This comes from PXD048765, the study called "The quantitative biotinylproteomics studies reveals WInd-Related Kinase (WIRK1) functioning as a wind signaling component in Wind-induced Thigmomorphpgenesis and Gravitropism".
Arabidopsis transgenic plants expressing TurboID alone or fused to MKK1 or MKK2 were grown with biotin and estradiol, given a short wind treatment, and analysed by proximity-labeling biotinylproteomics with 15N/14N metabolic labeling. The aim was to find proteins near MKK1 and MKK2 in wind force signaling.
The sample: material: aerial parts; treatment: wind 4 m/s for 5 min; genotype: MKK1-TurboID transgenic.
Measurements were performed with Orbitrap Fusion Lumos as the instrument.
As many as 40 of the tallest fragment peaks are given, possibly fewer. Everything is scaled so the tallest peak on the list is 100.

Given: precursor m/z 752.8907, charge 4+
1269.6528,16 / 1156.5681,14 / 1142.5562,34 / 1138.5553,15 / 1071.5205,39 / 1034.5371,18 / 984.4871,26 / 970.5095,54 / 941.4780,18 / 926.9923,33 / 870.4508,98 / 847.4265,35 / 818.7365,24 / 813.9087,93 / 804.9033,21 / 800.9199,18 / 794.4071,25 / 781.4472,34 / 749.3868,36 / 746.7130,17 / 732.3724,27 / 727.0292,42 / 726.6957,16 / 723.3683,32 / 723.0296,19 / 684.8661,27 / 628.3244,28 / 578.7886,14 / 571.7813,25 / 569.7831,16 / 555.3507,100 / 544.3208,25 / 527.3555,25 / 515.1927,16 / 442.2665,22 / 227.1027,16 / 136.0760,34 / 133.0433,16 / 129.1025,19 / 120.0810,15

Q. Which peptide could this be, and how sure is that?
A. KVDVLPEC[+57.0215]QSLIEELLASHSTDLQQR
Assignment confidence: high, 99%
Runners-up: n/a

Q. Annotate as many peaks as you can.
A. 544.32 is y4 | 847.43 is y7 | 984.49 is y8 | 1071.52 is y9 | 1142.56 is y10 | 571.78 is y10++ | 628.32 is y11++ | 684.87 is y12++ | 749.39 is y13++ | 813.91 is y14++ | 870.45 is y15++ | 926.99 is y16++ | 970.51 is y17++ | 1034.54 is y18++ | 818.74 is y21+++ | 442.27 is b4 | 555.35 is b5 | 781.45 is b7 | 941.48 is b8 | 1156.57 is b10 | 578.79 is b10++ | 1269.65 is b11 | 804.90 is y14-H2O++ | 1138.56 is b10-H2O | 569.78 is b10-H2O++ | 527.36 is a5 | 227.10 is internal PE | 515.19 is internal PEC[+57.0215]Q | 133.04 is Imm-C(cam)

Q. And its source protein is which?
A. AP-4 complex subunit epsilon (At1g31730, Q8L7A9), residues 560 to 585.

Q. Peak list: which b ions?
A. b4, b5, b7, b8, b10 and b11.